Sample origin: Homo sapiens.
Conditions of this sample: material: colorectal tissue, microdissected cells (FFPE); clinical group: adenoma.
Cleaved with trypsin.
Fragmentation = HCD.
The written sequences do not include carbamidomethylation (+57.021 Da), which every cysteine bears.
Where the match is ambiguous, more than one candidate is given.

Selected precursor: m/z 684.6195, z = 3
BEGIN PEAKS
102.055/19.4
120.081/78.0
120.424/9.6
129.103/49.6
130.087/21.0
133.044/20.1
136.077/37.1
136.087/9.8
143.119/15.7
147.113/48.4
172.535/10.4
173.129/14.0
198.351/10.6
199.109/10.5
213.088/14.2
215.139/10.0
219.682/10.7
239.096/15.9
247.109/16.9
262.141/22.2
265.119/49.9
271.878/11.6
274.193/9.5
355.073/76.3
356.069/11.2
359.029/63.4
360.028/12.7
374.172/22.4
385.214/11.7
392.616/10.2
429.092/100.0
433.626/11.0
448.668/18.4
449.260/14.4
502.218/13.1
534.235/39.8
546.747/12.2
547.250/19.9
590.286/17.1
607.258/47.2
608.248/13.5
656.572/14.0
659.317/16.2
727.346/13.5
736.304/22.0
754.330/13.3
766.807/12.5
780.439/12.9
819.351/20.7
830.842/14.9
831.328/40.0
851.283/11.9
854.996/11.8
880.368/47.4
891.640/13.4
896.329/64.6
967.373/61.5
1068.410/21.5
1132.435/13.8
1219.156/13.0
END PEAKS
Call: EYVERCFTACESEEDK (99%)
Mods: only the fixed ones
Formula: C84H126N22O34S2
Precursor mass error: +5.8 ppm
Explained intensity: 56%
Cleavages seen: 12 of 15
Fragment annotation: 147.113 y1; 262.141 y2; 607.258 y5; 736.304 y6; 896.329 y7; 448.668 y7++; 967.373 y8; 1068.410 y9; 608.248 y10++; 830.842 y13++; 880.368 y14++; 766.807 b12++; 831.328 b13++; 129.103 y1-H2O; 130.087 y1-NH3; 502.218 y4-H2O; 374.172 b3-H2O; 659.317 b5-H2O; 819.351 b6-H2O; 534.235 b8-H2O++; 102.055 a1; 265.119 a2; 120.081 F immonium; 133.044 C(cam) immonium; 136.077 Y immonium